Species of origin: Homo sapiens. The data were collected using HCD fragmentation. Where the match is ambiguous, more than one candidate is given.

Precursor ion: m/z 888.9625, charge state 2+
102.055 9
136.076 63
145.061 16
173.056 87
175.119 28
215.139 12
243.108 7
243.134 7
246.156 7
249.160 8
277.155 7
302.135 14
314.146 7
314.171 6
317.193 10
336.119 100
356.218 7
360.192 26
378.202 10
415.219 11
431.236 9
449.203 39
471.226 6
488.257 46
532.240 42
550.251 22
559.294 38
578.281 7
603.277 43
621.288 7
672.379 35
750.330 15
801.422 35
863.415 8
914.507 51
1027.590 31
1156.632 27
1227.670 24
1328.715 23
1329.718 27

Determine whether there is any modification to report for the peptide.
Yes, list carbamylation on the N-terminus.

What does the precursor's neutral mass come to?
Multiplying (m/z − 1.00728) by 2 gives a neutral mass of 1775.910 Da.

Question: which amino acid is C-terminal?
Arginine, written R.

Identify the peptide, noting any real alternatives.
[+43.0058]-EYLTAEILELAGNAAR (0.99)

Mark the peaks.
102.055 = imm. E; 136.076 = imm. Y; 145.061 = a1; 173.056 = b1; 175.119 = y1; 215.139 = int. LT; 243.108 = int. AGN; 243.134 = int. EI; 246.156 = y2; 249.160 = int. YL-CO; 277.155 = int. YL; 302.135 = int. TAE; 314.146 = int. AGNA; 314.171 = int. AEI; 317.193 = y3; 336.119 = b2; 356.218 = int. EIL; 360.192 = int. YLT-H2O; 378.202 = int. YLT; 415.219 = int. LTAE; 431.236 = y4; 449.203 = b3; 471.226 = y5-NH3; 488.257 = y5; 532.240 = b4-H2O; 550.251 = b4; 559.294 = y6; 603.277 = b5-H2O; 621.288 = b5; 672.379 = y7; 750.330 = b6; 801.422 = y8; 863.415 = b7; 914.507 = y9; 1027.590 = y10; 1156.632 = y11; 1227.670 = y12; 1328.715 = y13; 1329.718 = y13 isotope

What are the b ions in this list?
b1, b2, b3, b4, b5, b6 and b7.

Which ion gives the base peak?
The ion observed at m/z 336.119 is b2. It represents the first 2 residues (EY), charge 1+.

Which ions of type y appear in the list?
y1, y2, y3, y4, y5, y6, y7, y8, y9, y10, y11, y12 and y13.